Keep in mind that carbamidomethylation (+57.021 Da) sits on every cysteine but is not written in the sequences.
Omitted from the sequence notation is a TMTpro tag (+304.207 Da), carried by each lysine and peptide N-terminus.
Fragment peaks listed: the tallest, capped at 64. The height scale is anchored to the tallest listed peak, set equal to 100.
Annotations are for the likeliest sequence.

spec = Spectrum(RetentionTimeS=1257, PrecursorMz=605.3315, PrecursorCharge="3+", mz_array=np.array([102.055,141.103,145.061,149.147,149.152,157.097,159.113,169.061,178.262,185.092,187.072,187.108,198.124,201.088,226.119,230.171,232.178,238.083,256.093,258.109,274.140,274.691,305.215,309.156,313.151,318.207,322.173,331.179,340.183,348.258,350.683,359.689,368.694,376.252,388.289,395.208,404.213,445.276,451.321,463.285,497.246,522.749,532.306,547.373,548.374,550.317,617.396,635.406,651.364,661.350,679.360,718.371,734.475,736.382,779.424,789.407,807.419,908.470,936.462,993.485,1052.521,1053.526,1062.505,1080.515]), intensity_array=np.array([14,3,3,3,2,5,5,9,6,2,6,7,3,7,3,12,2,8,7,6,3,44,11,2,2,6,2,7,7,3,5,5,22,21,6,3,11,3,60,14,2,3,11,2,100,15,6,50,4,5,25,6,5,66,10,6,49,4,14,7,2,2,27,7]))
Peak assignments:
451.321  y1 +K
548.374  y2 +P
274.691  y2^2
635.406  y3 +S
318.207  y3^2
734.475  y4 +V
376.252  b1 +A
463.285  b2 +S
550.317  b3 +S
679.360  b4 +E
736.382  b5 +G
807.419  b6 +A
936.462  b7 +Q(+0.98)
993.485  b8 +G
1080.515  b9 +S
617.396  y3-18
445.276  b2-18
532.306  b3-18
661.350  b4-18
718.371  b5-18
789.407  b6-18
1062.505  b9-18
348.258  a1
651.364  a4
779.424  a6
908.470  a7
1052.521  a9
145.061  int GS
157.097  int SP-28
159.113  int SV-28
169.061  int EG-18
185.092  int SP
187.072  int EG
187.108  int SV
201.088  int AQ(+0.98)
258.109  int EGA
274.140  int SVS
102.055  imm. E
305.215  tag ion
1053.526  a9 M+1
Candidate peptides:
1) ASSEGAQ(+0.98)GSVSPK 0.99
Modified residues: deamidation on Q7
Calculated mass: 1812.9715 Da
Error: +0.7 ppm
Share of listed intensity explained: 84%
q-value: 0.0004
Species: Mus musculus
Residues whose order the peaks leave open: none

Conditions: The sample is from Mus musculus. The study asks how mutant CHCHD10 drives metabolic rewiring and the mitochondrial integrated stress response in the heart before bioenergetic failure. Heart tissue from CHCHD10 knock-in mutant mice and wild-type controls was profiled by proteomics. Sample conditions: material: heart. Proteolytic enzyme: trypsin. How were the spectra acquired? On Orbitrap Fusion Lumos, using HCD.